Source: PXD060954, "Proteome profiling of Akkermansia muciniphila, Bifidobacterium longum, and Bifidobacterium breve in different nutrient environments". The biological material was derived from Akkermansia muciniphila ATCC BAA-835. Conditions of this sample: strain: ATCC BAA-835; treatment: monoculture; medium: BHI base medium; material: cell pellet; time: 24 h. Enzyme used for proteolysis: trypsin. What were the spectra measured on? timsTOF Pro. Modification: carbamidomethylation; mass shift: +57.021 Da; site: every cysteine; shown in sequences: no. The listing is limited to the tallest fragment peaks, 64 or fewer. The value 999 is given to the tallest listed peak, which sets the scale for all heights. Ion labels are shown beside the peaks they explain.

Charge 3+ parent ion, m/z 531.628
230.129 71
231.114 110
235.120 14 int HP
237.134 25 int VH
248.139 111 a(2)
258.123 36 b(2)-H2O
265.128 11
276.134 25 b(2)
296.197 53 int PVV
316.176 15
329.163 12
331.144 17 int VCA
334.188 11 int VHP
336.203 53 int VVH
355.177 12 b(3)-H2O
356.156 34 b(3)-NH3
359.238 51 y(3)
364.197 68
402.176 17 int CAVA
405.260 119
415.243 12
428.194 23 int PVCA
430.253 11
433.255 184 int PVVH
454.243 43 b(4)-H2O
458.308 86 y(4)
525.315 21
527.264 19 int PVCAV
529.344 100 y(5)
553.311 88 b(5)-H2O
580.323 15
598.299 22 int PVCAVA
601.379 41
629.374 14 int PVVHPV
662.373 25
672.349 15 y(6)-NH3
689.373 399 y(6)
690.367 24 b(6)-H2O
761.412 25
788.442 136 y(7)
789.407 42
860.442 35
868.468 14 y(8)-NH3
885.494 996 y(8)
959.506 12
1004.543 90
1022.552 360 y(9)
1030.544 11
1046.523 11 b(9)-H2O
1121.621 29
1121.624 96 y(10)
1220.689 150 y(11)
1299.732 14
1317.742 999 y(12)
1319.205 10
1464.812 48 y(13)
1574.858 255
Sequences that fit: {"QFPVVHPVCAVALR": "99%"}
PTMs: only the fixed ones; Calculated monoisotopic mass: 1591.8657 Da; Matched intensity: 80%; Bonds covered: 11 of 13; Species: Akkermansia muciniphila; Measured neutral mass: 1591.862 Da; Residues whose order the peaks leave open: A12-R14